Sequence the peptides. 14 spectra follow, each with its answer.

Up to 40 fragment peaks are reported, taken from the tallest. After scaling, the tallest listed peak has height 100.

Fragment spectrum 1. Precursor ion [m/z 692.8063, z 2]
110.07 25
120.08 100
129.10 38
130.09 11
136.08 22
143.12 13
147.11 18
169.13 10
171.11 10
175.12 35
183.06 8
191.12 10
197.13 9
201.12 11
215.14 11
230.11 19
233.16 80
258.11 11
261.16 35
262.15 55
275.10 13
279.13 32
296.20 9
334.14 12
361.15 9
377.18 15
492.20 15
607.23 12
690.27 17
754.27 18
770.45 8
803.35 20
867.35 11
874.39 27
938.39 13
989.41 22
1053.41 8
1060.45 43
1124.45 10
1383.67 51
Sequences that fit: {"LFADALM(+15.99)DDDSR": "99%"}
Theoretical neutral mass: 1383.5976 Da
Intensity explained: 63%
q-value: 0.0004
Precursor neutral mass: 1383.598 Da
Fragment assignments: 175.12 is y_1+, 262.15 is y_2+, 377.18 is y_3+, 492.20 is y_4+, 607.23 is y_5+, 754.27 is y_6+, 867.35 is y_7+, 938.39 is y_8+, 1053.41 is y_9+, 1124.45 is y_10+, 261.16 is b_2+, 690.27 is y_6-CH4SO+, 803.35 is y_7-CH4SO+, 874.39 is y_8-CH4SO+, 989.41 is y_9-CH4SO+, 1060.45 is y_10-CH4SO+, 233.16 is a_2+, 258.11 is int(ADA), 334.14 is int(FAD), 120.08 is imm F

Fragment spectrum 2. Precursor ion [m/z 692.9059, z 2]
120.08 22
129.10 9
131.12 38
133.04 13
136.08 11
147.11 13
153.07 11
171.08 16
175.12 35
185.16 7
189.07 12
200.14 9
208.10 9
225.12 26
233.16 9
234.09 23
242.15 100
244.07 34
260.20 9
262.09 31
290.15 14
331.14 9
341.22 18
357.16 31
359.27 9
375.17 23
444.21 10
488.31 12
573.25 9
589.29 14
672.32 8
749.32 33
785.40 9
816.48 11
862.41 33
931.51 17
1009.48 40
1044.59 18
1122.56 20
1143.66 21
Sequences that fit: {"IQVIDSQIEVLK": "99%"}
Theoretical neutral mass: 1383.7973 Da
Intensity explained: 34%
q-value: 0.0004
Precursor neutral mass: 1383.797 Da
Fragment assignments: 147.11 is y_1+, 260.20 is y_2+, 359.27 is y_3+, 488.31 is y_4+, 816.48 is y_7+, 931.51 is y_8+, 1044.59 is y_9+, 1143.66 is y_10+, 242.15 is b_2+, 341.22 is b_3+, 129.10 is y_1-H2O+, 225.12 is b_2-NH3+, 444.21 is int(IDSQ)

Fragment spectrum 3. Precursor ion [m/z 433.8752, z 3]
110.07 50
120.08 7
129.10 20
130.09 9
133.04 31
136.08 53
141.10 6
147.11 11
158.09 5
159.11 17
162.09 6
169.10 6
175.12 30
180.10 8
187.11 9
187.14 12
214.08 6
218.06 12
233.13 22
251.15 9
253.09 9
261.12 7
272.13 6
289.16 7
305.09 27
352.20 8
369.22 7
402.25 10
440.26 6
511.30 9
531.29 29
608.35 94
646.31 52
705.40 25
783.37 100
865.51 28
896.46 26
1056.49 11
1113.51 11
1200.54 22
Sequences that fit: {"VSGC(+57.02)LHDEINR": "99%"}
Theoretical neutral mass: 1298.6037 Da
Intensity explained: 58%
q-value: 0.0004
Precursor neutral mass: 1298.604 Da
Fragment assignments: 175.12 is y_1+, 289.16 is y_2+, 402.25 is y_3+, 531.29 is y_4+, 646.31 is y_5+, 783.37 is y_6+, 896.46 is y_7+, 1056.49 is y_8+, 1113.51 is y_9+, 1200.54 is y_10+, 187.11 is b_2+, 158.09 is y_1-NH3+, 272.13 is y_2-NH3+, 169.10 is b_2-H2O+, 159.11 is a_2+, 218.06 is int(GC(+57.02)), 251.15 is int(LH), 253.09 is int(HD), 305.09 is int(SGC(+57.02)), 110.07 is imm H, 133.04 is imm C(cam)

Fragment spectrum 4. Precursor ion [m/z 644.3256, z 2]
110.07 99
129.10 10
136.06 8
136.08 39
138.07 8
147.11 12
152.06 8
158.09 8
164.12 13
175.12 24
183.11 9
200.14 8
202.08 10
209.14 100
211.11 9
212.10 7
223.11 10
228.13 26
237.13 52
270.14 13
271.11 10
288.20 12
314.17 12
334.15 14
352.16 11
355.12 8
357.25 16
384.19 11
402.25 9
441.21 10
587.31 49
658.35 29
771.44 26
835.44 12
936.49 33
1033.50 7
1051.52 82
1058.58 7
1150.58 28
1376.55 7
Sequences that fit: {"HVDTGAFLAGSGR": "90%"}
Theoretical neutral mass: 1286.6367 Da
Intensity explained: 55%
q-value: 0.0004
Precursor neutral mass: 1286.637 Da
Fragment assignments: 175.12 is y_1+, 835.44 is y_9+, 936.49 is y_10+, 1051.52 is y_11+, 1150.58 is y_12+, 237.13 is b_2+, 352.16 is b_3+, 158.09 is y_1-NH3+, 1033.50 is y_11-H2O+, 334.15 is b_3-H2O+, 209.14 is a_2+, 202.08 is int(GSG), 110.07 is imm H

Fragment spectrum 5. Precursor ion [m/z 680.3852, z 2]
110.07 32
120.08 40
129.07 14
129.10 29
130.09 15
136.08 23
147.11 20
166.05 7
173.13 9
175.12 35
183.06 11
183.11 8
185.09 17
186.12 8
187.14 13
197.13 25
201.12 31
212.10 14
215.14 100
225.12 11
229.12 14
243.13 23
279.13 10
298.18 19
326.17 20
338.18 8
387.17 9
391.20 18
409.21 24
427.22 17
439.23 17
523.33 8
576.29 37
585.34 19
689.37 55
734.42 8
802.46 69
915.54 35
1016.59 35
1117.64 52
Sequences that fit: {"EITTLLLHTYR": "99%"}
Theoretical neutral mass: 1358.7558 Da
Intensity explained: 59%
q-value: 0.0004
Precursor neutral mass: 1358.756 Da
Fragment assignments: 175.12 is y_1+, 338.18 is y_2+, 439.23 is y_3+, 576.29 is y_4+, 689.37 is y_5+, 802.46 is y_6+, 915.54 is y_7+, 1016.59 is y_8+, 1117.64 is y_9+, 243.13 is b_2+, 225.12 is b_2-H2O+, 326.17 is b_3-H2O+, 427.22 is b_4-H2O+, 215.14 is a_2+, 110.07 is imm H, 136.08 is imm Y

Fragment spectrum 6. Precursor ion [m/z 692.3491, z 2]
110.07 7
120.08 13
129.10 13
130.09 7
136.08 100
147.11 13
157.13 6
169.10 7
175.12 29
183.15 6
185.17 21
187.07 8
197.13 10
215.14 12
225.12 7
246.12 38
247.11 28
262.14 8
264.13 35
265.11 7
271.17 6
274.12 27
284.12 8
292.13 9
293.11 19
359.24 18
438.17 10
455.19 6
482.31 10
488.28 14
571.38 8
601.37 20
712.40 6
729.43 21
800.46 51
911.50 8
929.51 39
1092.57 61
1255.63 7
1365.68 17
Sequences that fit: {"QYYEAQLEALR": "99%"}
Theoretical neutral mass: 1382.6830 Da
Intensity explained: 66%
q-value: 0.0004
Precursor neutral mass: 1382.684 Da
Fragment assignments: 175.12 is y_1+, 359.24 is y_3+, 488.28 is y_4+, 601.37 is y_5+, 729.43 is y_6+, 800.46 is y_7+, 929.51 is y_8+, 1092.57 is y_9+, 1255.63 is y_10+, 292.13 is b_2+, 455.19 is b_3+, 271.17 is y_2-NH3+, 712.40 is y_6-NH3+, 911.50 is y_8-H2O+, 274.12 is b_2-H2O+, 438.17 is b_3-NH3+, 264.13 is a_2+, 293.11 is int(YE), 136.08 is imm Y

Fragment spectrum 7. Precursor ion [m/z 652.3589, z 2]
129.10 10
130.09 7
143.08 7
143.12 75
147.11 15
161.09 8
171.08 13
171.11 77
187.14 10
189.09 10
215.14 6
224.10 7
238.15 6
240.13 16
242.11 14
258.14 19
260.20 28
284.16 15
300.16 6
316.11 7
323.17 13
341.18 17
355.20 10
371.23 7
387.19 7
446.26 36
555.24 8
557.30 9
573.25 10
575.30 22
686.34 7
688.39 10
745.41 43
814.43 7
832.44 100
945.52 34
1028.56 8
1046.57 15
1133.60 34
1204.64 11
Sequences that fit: {"VASTLSGLEGELK": "99%"}
Theoretical neutral mass: 1302.7031 Da
Intensity explained: 87%
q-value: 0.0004
Precursor neutral mass: 1302.703 Da
Fragment assignments: 147.11 is y_1+, 260.20 is y_2+, 446.26 is y_4+, 575.30 is y_5+, 688.39 is y_6+, 745.41 is y_7+, 832.44 is y_8+, 945.52 is y_9+, 1046.57 is y_10+, 1133.60 is y_11+, 1204.64 is y_12+, 171.11 is b_2+, 258.14 is b_3+, 129.10 is y_1-H2O+, 130.09 is y_1-NH3+, 371.23 is y_3-H2O+, 557.30 is y_5-H2O+, 814.43 is y_8-H2O+, 1028.56 is y_10-H2O+, 240.13 is b_3-H2O+, 341.18 is b_4-H2O+, 143.12 is a_2+, 161.09 is int(ST-CO), 171.08 is int(ST-H2O), 187.14 is int(TL-CO), 189.09 is int(ST), 215.14 is int(TL), 300.16 is int(GLE), 316.11 is int(EGE), 387.19 is int(SGLE)

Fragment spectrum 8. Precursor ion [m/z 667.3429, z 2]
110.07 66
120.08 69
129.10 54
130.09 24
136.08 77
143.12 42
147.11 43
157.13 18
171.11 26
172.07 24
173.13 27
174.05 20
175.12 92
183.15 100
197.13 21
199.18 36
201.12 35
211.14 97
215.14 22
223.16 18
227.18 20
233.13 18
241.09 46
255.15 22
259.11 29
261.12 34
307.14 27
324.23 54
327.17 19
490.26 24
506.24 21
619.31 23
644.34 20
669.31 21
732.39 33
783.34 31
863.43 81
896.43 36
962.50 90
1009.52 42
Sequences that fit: {"GNSIVMLESLDR": "99%"}
Theoretical neutral mass: 1332.6708 Da
Intensity explained: 28%
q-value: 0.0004
Precursor neutral mass: 1332.671 Da
Fragment assignments: 175.12 is y_1+, 490.26 is y_4+, 619.31 is y_5+, 732.39 is y_6+, 863.43 is y_7+, 962.50 is y_8+, 172.07 is b_2+, 259.11 is b_3+, 241.09 is b_3-H2O+

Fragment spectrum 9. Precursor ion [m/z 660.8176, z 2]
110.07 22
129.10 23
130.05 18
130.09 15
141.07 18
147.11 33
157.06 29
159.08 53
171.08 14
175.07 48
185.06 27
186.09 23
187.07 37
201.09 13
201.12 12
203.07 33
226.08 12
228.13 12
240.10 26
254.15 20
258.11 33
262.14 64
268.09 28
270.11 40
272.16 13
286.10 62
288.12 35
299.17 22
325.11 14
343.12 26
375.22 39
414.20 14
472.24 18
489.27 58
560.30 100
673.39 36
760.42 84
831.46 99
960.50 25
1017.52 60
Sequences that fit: {"DSTGEASIANLDK": "99%"}
Theoretical neutral mass: 1319.6205 Da
Intensity explained: 90%
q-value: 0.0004
Precursor neutral mass: 1319.621 Da
Fragment assignments: 147.11 is y_1+, 262.14 is y_2+, 375.22 is y_3+, 489.27 is y_4+, 560.30 is y_5+, 673.39 is y_6+, 760.42 is y_7+, 831.46 is y_8+, 960.50 is y_9+, 1017.52 is y_10+, 203.07 is b_2+, 129.10 is y_1-H2O+, 130.09 is y_1-NH3+, 472.24 is y_4-NH3+, 185.06 is b_2-H2O+, 286.10 is b_3-H2O+, 343.12 is b_4-H2O+, 175.07 is a_2+, 141.07 is int(TG-H2O), 159.08 is int(TG), 186.09 is int(AN), 187.07 is int(GE), 201.09 is int(EA), 201.12 is int(SI), 228.13 is int(NL), 240.10 is int(GEA-H2O), 254.15 is int(ASI-H2O), 258.11 is int(GEA), 270.11 is int(TGE-H2O), 272.16 is int(ASI), 288.12 is int(TGE), 299.17 is int(IAN), 414.20 is int(ANLD)

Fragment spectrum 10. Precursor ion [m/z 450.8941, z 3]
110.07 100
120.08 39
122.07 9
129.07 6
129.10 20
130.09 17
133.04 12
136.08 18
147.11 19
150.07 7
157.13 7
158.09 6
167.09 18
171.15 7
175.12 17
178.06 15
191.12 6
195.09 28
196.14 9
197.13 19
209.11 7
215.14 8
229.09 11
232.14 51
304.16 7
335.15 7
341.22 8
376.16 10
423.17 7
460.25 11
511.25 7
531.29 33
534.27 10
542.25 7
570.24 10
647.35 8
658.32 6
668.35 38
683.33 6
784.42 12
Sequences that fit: {"GHNNFIHAIDGR": "99%"}
Theoretical neutral mass: 1349.6589 Da
Intensity explained: 62%
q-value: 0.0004
Precursor neutral mass: 1349.660 Da
Fragment assignments: 175.12 is y_1+, 232.14 is y_2+, 460.25 is y_4+, 531.29 is y_5+, 668.35 is y_6+, 195.09 is b_2+, 423.17 is b_4+, 570.24 is b_5+, 683.33 is b_6+, 158.09 is y_1-NH3+, 167.09 is a_2+, 542.25 is a_5+, 209.11 is int(HA), 229.09 is int(NN), 376.16 is int(NNF), 110.07 is imm H, 120.08 is imm F

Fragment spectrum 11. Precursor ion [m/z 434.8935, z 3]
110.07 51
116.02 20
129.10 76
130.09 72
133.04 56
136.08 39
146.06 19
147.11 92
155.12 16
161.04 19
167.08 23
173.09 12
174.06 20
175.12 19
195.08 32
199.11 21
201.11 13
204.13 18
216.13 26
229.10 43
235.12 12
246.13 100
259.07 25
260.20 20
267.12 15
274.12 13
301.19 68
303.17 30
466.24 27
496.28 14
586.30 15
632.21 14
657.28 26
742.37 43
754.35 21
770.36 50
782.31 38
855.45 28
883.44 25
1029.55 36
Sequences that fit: {"C(+57.02)LNERPC(+57.02)IIK": "90%"}
Theoretical neutral mass: 1301.6584 Da
Intensity explained: 43%
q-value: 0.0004
Precursor neutral mass: 1301.659 Da
Fragment assignments: 147.11 is y_1+, 260.20 is y_2+, 1029.55 is y_8+, 274.12 is b_2+, 770.36 is b_6+, 129.10 is y_1-H2O+, 130.09 is y_1-NH3+, 133.04 is a_1+, 246.13 is a_2+, 742.37 is a_6+

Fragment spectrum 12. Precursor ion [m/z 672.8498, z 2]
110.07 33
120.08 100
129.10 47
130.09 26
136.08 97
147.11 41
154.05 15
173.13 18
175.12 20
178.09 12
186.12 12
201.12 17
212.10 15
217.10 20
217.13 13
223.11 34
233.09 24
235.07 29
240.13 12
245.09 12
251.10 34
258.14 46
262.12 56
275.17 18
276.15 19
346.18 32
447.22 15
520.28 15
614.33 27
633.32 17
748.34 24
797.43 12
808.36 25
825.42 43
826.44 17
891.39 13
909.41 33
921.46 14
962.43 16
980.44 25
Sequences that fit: {"RTENLPNPFEK": "90%"}
Theoretical neutral mass: 1343.6834 Da
Intensity explained: 36%
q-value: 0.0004
Precursor neutral mass: 1343.685 Da
Fragment assignments: 147.11 is y_1+, 276.15 is y_2+, 520.28 is y_4+, 614.33 is b_5+, 825.42 is b_7+, 129.10 is y_1-H2O+, 130.09 is y_1-NH3+, 258.14 is y_2-H2O+, 826.44 is y_7-H2O+, 797.43 is a_7+, 120.08 is imm F

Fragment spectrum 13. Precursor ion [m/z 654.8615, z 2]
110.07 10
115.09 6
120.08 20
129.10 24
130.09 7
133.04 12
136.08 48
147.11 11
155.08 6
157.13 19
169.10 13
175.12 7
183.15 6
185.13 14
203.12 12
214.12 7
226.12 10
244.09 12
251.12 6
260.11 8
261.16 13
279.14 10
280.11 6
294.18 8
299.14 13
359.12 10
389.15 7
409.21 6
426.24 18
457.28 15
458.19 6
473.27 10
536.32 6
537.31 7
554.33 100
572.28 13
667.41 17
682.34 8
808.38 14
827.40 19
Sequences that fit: {"LADDQVLPPVNK": "99%"}
Theoretical neutral mass: 1307.7085 Da
Intensity explained: 44%
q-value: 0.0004
Precursor neutral mass: 1307.708 Da
Fragment assignments: 147.11 is y_1+, 261.16 is y_2+, 457.28 is y_4+, 554.33 is y_5+, 667.41 is y_6+, 185.13 is b_2+, 129.10 is y_1-H2O+, 130.09 is y_1-NH3+, 537.31 is y_5-NH3+, 157.13 is a_2+, 294.18 is int(PPV), 359.12 is int(DDQ), 458.19 is int(DDQV)

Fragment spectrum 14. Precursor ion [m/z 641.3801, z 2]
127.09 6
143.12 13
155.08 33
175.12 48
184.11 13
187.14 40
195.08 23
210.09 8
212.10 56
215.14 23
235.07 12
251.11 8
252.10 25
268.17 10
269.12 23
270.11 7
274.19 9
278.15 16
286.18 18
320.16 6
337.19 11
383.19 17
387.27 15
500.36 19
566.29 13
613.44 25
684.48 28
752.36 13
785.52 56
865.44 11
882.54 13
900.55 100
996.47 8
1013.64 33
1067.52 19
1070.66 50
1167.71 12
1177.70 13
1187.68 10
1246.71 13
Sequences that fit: {"NPGIDTALLLVR": "99%"}
Theoretical neutral mass: 1280.7452 Da
Intensity explained: 73%
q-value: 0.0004
Precursor neutral mass: 1280.746 Da
Fragment assignments: 175.12 is y_1+, 274.19 is y_2+, 387.27 is y_3+, 500.36 is y_4+, 613.44 is y_5+, 684.48 is y_6+, 785.52 is y_7+, 900.55 is y_8+, 1013.64 is y_9+, 1070.66 is y_10+, 1167.71 is y_11+, 212.10 is b_2+, 269.12 is b_3+, 882.54 is y_8-H2O+, 195.08 is b_2-NH3+, 251.11 is b_3-H2O+, 252.10 is b_3-NH3+, 184.11 is a_2+, 127.09 is int(PG-CO), 155.08 is int(PG), 268.17 is int(PGI), 286.18 is int(TAL), 383.19 is int(PGID)

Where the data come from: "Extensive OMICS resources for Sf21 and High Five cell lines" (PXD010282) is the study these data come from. Organisms in this study: Spodoptera frugiperda and Trichoplusia ni. The protease here was trypsin. Charge deconvolution was applied to those fragments whose charge was readable.